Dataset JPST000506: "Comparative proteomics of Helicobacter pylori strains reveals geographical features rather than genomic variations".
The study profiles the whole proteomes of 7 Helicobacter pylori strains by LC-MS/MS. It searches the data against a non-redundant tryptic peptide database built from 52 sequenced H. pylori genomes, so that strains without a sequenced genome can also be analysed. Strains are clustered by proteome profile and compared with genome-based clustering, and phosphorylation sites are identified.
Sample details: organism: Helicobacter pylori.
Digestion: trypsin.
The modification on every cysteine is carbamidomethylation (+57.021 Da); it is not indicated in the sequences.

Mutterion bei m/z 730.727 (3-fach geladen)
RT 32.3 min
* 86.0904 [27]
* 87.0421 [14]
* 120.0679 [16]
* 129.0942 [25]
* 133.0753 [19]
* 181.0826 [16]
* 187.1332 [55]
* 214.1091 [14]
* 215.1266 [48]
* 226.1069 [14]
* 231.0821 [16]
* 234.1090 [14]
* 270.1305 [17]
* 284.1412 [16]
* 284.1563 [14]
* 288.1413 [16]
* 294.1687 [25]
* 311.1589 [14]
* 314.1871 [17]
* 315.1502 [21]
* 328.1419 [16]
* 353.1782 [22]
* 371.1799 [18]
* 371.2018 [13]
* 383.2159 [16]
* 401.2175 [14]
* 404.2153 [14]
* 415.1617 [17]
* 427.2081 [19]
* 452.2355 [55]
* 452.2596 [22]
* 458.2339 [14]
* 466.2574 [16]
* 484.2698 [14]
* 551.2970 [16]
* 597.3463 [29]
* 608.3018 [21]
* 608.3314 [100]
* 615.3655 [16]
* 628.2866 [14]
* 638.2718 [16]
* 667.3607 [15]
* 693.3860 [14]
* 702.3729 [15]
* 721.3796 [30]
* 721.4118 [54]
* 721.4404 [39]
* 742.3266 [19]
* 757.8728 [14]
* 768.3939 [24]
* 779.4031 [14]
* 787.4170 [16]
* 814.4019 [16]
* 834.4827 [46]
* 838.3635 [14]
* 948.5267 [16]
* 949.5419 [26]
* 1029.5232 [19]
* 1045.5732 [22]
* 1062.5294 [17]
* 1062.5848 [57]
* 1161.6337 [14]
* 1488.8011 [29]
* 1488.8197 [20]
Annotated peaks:
608.3314,y6
721.4118,y7
948.5267,y9
1062.5848,y10
1161.6337,y11
1488.8011,y14
615.3655,b6
1029.5232,b10
466.2574,y9-NH3^2+
1045.5732,y10-NH3
779.4031,y15-H2O^2+
284.1563,b3-H2O
484.2698,b5-H2O
597.3463,b6-H2O
Best hit: TLSSLLSPTEVNNLLGVSAFK
Reliability: probable
Formula: C98H164N24O32
Monoisotopic mass: 2189.1943 Da
Cleavages seen: 7 of 20
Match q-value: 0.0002
Stretches of unproven order: T1-L6, P8-E10, N13-L14, G16-K21